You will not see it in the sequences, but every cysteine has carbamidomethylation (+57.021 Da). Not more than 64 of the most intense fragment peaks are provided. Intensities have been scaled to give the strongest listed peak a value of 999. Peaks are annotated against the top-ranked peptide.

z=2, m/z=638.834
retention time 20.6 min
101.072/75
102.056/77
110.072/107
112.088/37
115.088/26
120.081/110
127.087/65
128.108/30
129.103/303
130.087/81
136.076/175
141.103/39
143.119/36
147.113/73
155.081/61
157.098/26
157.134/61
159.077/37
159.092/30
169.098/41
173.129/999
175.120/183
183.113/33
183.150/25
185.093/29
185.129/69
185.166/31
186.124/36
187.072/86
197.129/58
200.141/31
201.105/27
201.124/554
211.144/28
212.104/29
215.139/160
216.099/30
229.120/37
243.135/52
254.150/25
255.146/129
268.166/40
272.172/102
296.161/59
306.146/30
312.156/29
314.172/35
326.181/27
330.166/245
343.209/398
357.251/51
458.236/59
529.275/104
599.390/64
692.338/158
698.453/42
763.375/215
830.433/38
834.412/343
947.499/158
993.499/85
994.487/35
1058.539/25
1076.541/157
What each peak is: 175.120 [y(1) +R], 272.172 [y(2) +P], 343.209 [y(3) +A], 458.236 [y(4) +D], 529.275 [y(5) +A], 692.338 [y(6) +Y], 763.375 [y(7) +A], 834.412 [y(8) +A], 947.499 [y(9) +I], 1076.541 [y(10) +E], 201.124 [b(2) +TV], 330.166 [b(3) +E], 255.146 [y(2)-NH3], 326.181 [y(3)-NH3], 183.113 [b(2)-H2O], 312.156 [b(3)-H2O], 173.129 [a(2)], 141.103 [internal AP-CO], 157.134 [internal IA-CO], 159.077 [internal AD-CO], 169.098 [internal AP], 185.129 [internal IA], 187.072 [internal AD], 215.139 [internal EI-CO], 229.120 [internal VE], 243.135 [internal EI], 296.161 [internal EIA-H2O], 306.146 [internal AAY], 314.172 [internal EIA], 102.056 [immonium E], 112.088 [immonium R-NH3], 136.076 [immonium Y]
Putative peptide: TVEIAAYADAPR, 0.99
Molecular formula: C56H89N15O19 | Calculated mass: 1275.6459 Da | Bond coverage: 10 of 11 | Source protein: Putative Carboxymethylenebutenolidase (NITMOv2_2241, A0A0K2GDG4) | Position in protein: 221-232 | Neutral mass: 1275.653 Da | Stretches of unproven order: T1-V2

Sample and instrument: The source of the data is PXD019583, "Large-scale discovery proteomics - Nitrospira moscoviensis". Sample species: Nitrospira moscoviensis. Recorded for this sample: strain: M-1; genome: NZ_CP011801.1; material: cells; medium: NOB mineral salts medium with nitrite; setting: membrane bioreactor, steady state; extract: membrane protein fraction (DDM solubilised). Digest: trypsin. For these measurements the instrument was Q Exactive.